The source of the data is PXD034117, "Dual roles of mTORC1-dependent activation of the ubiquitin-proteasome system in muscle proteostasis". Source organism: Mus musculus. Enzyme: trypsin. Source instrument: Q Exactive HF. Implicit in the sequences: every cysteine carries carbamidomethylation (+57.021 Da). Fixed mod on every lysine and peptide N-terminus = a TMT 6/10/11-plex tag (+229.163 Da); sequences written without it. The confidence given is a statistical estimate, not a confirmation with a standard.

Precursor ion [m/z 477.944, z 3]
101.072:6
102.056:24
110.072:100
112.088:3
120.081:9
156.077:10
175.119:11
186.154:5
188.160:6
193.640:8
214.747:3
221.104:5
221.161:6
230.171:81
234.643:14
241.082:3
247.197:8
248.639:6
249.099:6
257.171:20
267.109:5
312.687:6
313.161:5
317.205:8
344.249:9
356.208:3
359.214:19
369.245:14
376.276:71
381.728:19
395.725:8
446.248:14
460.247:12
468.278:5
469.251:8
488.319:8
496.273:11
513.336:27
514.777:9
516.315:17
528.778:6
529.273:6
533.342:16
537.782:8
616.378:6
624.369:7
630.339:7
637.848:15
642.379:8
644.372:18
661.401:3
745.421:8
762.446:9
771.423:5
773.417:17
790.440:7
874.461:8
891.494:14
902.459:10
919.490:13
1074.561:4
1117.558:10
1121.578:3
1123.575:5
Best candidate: RFQEEHK
ID confidence: confident
Elemental formula: C58[13C]8H104N16[15N]2O17; Calculated mass: 1430.8036 Da; Bonds covered: 6 of 6; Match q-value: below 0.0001; Source protein: Titin (Ttn, A2ASS6); Residues: 11342-11348; Neutral mass: 1430.810 Da
Peak annotations:
- y1 +K, 376.276
- y2 +H, 513.336
- y2²⁺, 257.171
- y3 +E, 642.379
- y4 +E, 771.423
- b1²⁺ +R, 193.640
- b2 +F, 533.342
- b3 +Q, 661.401
- b4 +E, 790.440
- b4²⁺, 395.725
- b5 +E, 919.490
- b5²⁺, 460.247
- b6²⁺ +H, 528.778
- y3-H2O, 624.369
- y3-H2O²⁺, 312.687
- y6-H2O²⁺, 514.777
- b2-NH3, 516.315
- b3-NH3, 644.372
- b4-NH3, 773.417
- b5-NH3, 902.459
- a4, 762.446
- a5, 891.494
- internal EH-H2O, 249.099
- internal EH, 267.109
- Q immonium, 101.072
- E immonium, 102.056
- H immonium, 110.072
- R-NH3 immonium, 112.088
- F immonium, 120.081
- tag ion, 230.171